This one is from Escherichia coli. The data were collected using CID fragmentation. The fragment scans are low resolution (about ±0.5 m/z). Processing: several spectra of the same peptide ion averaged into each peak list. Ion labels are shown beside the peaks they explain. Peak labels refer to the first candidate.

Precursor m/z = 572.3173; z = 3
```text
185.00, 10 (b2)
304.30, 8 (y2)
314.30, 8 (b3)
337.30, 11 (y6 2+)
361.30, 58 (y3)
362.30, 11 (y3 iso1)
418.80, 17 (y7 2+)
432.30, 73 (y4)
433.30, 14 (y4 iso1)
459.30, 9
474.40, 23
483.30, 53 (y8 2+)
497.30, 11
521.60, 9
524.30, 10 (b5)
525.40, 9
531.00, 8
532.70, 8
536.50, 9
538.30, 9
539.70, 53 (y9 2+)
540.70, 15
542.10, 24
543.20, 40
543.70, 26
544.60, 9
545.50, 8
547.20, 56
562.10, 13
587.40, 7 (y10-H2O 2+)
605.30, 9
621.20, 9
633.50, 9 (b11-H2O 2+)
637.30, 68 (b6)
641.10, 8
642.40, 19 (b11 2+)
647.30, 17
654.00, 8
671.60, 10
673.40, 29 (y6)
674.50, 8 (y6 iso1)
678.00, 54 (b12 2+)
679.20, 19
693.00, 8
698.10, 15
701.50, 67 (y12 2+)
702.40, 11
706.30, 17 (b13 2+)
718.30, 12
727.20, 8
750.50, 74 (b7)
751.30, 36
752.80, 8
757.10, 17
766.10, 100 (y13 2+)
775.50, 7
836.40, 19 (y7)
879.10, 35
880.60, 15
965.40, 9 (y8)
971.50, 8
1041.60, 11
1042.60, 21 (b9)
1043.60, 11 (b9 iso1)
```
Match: AIEPLLLEYLQAGER
Assignment confidence: confident
Alternatives: none close
Modified residues: none; Molecular formula: C78H127N19O24; Share of listed intensity explained: 60%; Protein: Molybdenum cofactor guanylyltransferase (mobA, P32173); Stretches of unproven order: A1-I2, P4-L5, L10-Q11, E14-R15